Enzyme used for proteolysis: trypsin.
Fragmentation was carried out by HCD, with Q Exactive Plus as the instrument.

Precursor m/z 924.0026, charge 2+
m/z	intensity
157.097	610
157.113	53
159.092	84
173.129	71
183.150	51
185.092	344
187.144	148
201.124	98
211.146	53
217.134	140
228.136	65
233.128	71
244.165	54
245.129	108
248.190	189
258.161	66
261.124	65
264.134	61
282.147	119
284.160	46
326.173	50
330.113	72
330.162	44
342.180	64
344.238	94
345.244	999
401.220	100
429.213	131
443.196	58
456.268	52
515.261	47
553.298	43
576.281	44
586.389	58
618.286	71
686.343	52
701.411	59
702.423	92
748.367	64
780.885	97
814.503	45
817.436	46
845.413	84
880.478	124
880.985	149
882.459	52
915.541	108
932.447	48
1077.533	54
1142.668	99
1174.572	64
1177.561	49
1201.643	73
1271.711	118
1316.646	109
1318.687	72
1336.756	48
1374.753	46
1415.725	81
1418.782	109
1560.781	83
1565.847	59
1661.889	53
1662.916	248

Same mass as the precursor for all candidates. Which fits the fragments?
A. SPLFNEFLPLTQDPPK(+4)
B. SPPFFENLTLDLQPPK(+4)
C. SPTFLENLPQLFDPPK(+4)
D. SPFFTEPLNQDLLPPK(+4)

It is B, SPPFFENLTLDLQPPK(+4). Matched fragment ions of the b and y series: 5 for A, 17 for B, 5 for C and 6 for D.

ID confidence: 99%
Ion assignments:
345.244  y3
157.097  a2
185.092  b2
1662.916  y14
248.190  y2
880.985  y15++ 13C
217.134  int(PF-CO)
429.213  b4
880.478  y15++
282.147  b3
1271.711  y11
1418.782  y12
915.541  y8
245.129  int(PF)
401.220  a4
1142.668  y10
618.286  int(PPFFE)
342.180  int(PPF)
748.367  int(PFFENL)
264.134  b3-H2O
701.411  y6
1565.847  y13
586.389  y5
456.268  y4-NH3
932.447  b8
814.503  y7
576.281  b5